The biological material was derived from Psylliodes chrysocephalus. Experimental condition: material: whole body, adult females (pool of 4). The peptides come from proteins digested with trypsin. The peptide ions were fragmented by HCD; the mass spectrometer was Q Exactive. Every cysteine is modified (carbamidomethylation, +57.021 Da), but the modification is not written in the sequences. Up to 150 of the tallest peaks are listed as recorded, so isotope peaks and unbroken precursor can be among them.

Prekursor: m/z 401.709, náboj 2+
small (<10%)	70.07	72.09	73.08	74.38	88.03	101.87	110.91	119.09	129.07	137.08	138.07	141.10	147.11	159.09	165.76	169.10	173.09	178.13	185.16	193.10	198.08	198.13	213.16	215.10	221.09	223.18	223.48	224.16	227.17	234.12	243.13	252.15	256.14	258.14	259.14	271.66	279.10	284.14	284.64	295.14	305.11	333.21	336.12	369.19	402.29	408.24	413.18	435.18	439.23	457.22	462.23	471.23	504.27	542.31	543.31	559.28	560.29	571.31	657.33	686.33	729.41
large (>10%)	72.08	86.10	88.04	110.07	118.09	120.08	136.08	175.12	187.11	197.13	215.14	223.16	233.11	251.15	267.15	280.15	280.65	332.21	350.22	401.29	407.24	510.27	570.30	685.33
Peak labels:
y1	118.09
y2	233.11
b2	251.15
b3	350.22
b4	407.24
b5	570.30
b6	685.33
y2-H2O	215.10
y4-H2O	435.18
b3-H2O	332.21
a2	223.16
a5	542.31
internal IV-CO	185.16
internal GY-CO	193.10
internal IV	213.16
internal GY	221.09
internal YD	279.10
internal GYD	336.12
immonium V	72.08
immonium L/I	86.10
immonium D	88.04
immonium H	110.07
immonium Y	136.08
immonium V M+1	73.08
y1 M+1	119.09
immonium Y M+1	137.08
a2 M+1	224.16
y2 M+1	234.12
b2 M+1	252.15
b3-H2O M+1	333.21
b4 M+1	408.24
a5 M+1	543.31
b5 M+1	571.31
Best hit: HIVGYDV (prob. 95%)
Formula: C37H55N9O11
Calculated monoisotopic mass: 801.4021 Da
Explained intensity: 64%
Backbone bonds with an ion: 5 of 6
From protein: ATP synthase subunit g (PSYICH_LOCUS479, A0A9P0G6K1)
Protein positions: 93-99
Protein's organism: Psylliodes chrysocephalus
Order not shown by the fragments: H1-I2